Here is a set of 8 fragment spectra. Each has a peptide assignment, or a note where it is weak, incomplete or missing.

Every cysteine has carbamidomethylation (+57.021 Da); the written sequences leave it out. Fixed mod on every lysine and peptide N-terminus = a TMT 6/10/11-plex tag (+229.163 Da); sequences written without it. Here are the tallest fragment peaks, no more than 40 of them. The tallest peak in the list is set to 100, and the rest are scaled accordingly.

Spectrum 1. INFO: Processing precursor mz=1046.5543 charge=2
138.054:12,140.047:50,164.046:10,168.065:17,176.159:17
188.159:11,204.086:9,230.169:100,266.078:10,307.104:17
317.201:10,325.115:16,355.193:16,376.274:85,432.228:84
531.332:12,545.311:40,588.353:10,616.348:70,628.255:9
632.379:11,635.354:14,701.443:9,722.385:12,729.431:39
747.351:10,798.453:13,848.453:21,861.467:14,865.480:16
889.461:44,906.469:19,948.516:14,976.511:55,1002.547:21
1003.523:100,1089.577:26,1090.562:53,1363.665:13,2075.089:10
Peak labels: 1003.523 is y8, 230.169 is whole tag, 376.274 is y1, 432.228 is b2, 616.348 is b4, 1090.562 is y9, 889.461 is b6, 545.311 is b3, 729.431 is b5, 1089.577 is b8, 1002.547 is b7, 906.469 is y7, 861.467 is a6, 635.354 is y4, 1363.665 is y11, 722.385 is y5, 317.201 is b1, 588.353 is a4
Top hit: SDIALCISPPSSGSDK [high]

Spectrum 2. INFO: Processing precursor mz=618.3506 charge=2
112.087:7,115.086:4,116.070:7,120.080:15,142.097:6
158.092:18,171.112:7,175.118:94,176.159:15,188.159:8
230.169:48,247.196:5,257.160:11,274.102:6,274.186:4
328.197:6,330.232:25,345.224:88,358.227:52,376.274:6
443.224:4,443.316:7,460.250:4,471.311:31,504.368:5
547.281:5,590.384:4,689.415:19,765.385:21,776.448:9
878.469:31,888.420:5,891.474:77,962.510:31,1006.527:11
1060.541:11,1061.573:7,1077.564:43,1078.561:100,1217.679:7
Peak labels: 175.118 is y1, 345.224 is y3, 891.474 is b6, 358.227 is b1, 230.169 is whole tag, 471.311 is b2, 878.469 is y8, 962.510 is b7, 330.232 is a1, 765.385 is y7, 689.415 is b4, 158.092 is y1-NH3, 120.080 is imm. F, 257.160 is y2-NH3, 776.448 is b5, 112.087 is imm. R-NH3, 171.112 is internal-AV, 1061.573 is b8, 443.316 is a2, 328.197 is y3-NH3, 274.102 is internal-ASD, 547.281 is y5, 590.384 is a3, 274.186 is y2, 460.250 is y4, 443.224 is y4-NH3
Top hit: QLFASDAVR [high]

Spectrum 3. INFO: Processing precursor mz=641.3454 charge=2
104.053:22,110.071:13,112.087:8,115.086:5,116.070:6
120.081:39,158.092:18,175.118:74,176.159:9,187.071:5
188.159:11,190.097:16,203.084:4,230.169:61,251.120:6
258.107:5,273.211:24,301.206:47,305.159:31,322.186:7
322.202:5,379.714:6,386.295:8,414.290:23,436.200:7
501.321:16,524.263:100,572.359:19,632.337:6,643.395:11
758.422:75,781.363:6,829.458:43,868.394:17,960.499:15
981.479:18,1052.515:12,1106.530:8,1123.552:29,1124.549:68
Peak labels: 524.263 is y4, 758.422 is b6, 175.118 is y1, 230.169 is whole tag, 301.206 is b1, 829.458 is b7, 120.081 is imm. F, 305.159 is y2-NH3, 273.211 is a1, 414.290 is b2, 104.053 is imm. M, 572.359 is b4, 158.092 is y1-NH3, 981.479 is y9, 868.394 is y8, 501.321 is b3, 960.499 is b8, 643.395 is b5, 386.295 is a2, 112.087 is imm. R-NH3, 436.200 is y3-NH3, 322.186 is y2, 781.363 is y7, 632.337 is parent-H2O²⁺, 258.107 is internal-AAD, 187.071 is internal-AD, 203.084 is internal-AM
Top hit: ALSAADAMFR [high]

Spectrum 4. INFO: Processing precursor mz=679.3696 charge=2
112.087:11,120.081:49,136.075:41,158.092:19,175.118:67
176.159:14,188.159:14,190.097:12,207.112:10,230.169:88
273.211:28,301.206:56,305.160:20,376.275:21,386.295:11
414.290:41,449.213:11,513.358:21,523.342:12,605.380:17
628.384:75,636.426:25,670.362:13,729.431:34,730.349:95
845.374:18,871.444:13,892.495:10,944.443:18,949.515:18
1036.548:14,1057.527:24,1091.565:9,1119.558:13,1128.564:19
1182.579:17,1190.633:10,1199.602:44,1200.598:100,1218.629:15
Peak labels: 730.349 is y6, 230.169 is whole tag, 628.384 is b4, 175.118 is y1, 301.206 is b1, 120.081 is imm. F, 136.075 is imm. Y, 414.290 is b2, 729.431 is b5, 273.211 is a1, 1057.527 is y9, 513.358 is b3, 305.160 is y2-NH3, 158.092 is y1-NH3, 944.443 is y8, 845.374 is y7, 949.515 is b7, 1036.548 is b8, 670.362 is parent-H2O²⁺, 449.213 is y4-NH3, 386.295 is a2, 112.087 is imm. R-NH3, 892.495 is b6
Top hit: ALVDTYGSFR [high]

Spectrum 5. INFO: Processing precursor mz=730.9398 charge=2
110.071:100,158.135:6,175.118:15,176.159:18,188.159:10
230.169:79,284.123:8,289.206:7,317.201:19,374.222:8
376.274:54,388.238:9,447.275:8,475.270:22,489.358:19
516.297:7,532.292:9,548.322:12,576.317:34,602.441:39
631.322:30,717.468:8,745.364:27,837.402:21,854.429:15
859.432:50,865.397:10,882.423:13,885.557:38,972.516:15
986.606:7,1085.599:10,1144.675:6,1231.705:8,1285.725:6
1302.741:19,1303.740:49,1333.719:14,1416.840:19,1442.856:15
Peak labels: 230.169 is whole tag, 376.274 is y1, 859.432 is b7, 602.441 is y3, 885.557 is y6, 576.317 is b4, 475.270 is b3, 317.201 is b1, 489.358 is y2, 972.516 is b8, 548.322 is a4, 1085.599 is b9, 717.468 is y4, 374.222 is b2, 284.123 is internal-PAD, 447.275 is a3, 289.206 is a1, 986.606 is y7, 1144.675 is y9
Top hit: SGTTPADIIK [high]

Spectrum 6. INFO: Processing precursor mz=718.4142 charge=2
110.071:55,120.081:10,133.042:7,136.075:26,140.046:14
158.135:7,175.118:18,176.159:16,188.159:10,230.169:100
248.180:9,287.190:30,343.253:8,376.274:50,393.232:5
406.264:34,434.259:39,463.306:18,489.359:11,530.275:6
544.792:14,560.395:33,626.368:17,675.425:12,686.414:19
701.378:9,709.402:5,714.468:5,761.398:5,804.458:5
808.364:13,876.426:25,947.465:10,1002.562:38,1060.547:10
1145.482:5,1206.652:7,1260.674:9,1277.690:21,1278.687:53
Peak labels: 230.169 is whole tag, 376.274 is y1, 434.259 is b2, 1002.562 is y7, 406.264 is a2, 560.395 is y3, 287.190 is b1, 876.426 is b6, 675.425 is y4, 489.359 is y2, 120.081 is imm. F, 1060.547 is b8, 947.465 is b7, 709.402 is parent-H2O²⁺, 804.458 is y5, 761.398 is b5
Top hit: GFPTEDALK [high]

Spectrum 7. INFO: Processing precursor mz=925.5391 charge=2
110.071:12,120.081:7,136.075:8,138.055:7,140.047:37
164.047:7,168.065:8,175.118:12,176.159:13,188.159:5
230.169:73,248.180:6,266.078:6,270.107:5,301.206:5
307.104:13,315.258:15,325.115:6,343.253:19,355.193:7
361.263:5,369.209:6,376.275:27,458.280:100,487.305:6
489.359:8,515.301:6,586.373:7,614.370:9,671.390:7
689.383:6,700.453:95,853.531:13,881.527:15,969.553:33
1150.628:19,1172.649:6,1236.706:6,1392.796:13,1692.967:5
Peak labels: 458.280 is b2, 700.453 is y4, 230.169 is whole tag, 969.553 is y7, 376.275 is y1, 343.253 is b1, 1150.628 is b10, 881.527 is b7, 315.258 is a1, 1392.796 is y12, 853.531 is a7, 614.370 is b4, 489.359 is y2, 671.390 is b5, 586.373 is y3-NH3, 515.301 is b3, 487.305 is a3, 1236.706 is y10, 270.107 is internal-PGD
Top hit: IDGVGPIPGDPNLK [high]

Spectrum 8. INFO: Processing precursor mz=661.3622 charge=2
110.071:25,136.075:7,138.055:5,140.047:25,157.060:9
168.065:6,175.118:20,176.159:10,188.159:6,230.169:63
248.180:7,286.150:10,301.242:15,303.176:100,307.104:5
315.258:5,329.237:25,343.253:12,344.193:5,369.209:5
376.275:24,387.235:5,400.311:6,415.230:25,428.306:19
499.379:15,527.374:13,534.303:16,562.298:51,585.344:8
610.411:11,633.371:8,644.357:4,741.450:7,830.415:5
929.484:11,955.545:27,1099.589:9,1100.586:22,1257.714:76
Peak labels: 303.176 is y2, 230.169 is whole tag, 955.545 is b7-CH4SO, 329.237 is b1, 175.118 is y1, 428.306 is b2, 301.242 is a1, 499.379 is a3, 527.374 is b3, 929.484 is y8-CH4SO, 610.411 is b4-CH4SO, 286.150 is y2-NH3, 741.450 is b5-CH4SO, 400.311 is a2, 830.415 is y7-CH4SO
Top hit: VVVM(ox)MVDQR [low]; or VVVMM(ox)VDQR [low]
Localization is not certain.

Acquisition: The origin of the sample is Nematostella vectensis. Digestion: trypsin. Note that the instrument was Q Exactive.